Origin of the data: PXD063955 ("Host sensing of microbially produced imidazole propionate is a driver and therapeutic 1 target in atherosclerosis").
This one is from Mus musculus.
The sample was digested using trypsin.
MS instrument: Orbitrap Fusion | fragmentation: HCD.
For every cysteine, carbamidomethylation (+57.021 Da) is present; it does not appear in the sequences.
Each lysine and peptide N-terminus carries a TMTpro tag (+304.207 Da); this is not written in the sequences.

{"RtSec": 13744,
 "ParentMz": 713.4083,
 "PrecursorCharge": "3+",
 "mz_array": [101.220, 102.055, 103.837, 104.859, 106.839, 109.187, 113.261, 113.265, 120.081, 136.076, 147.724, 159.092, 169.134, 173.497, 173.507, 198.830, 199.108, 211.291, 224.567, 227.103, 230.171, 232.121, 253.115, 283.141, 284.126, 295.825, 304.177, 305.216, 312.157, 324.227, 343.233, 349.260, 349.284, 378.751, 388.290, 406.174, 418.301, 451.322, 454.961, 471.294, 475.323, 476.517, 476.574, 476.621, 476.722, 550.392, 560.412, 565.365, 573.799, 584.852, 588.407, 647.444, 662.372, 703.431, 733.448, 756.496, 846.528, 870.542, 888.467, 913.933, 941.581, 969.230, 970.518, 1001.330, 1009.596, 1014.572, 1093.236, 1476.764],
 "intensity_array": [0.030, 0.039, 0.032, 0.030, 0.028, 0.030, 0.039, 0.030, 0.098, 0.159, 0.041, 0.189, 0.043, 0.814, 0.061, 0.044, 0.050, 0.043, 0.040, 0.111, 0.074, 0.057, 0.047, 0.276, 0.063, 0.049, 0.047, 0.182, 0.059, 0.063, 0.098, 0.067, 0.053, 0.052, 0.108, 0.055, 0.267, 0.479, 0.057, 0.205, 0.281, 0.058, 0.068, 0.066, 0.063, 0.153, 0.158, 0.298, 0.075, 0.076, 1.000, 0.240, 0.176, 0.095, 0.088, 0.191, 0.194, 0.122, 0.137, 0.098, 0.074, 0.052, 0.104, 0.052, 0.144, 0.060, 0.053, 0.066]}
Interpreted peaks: 451.32: y1; 565.37: y2; 970.52: y5; 418.30: b1; 475.32: b2; 588.41: b3; 756.50: b5; 870.54: b6; 941.58: b7; 560.41: a3; 283.14: internal PAN; 102.06: imm(E); 120.08: imm(F); 305.22: cleaved tag
ID: IGLPANANLEEFNK
Match confidence: firm, 99%
Monoisotopic mass: 2137.2028 Da | Cleavages seen: 9 of 13 | Source protein: CCA tRNA nucleotidyltransferase 1, mitochondrial (Trnt1, Q8K1J6) | Species: Mus musculus | Observed mass: 2137.203 Da | Specificity: one end was not made by the enzyme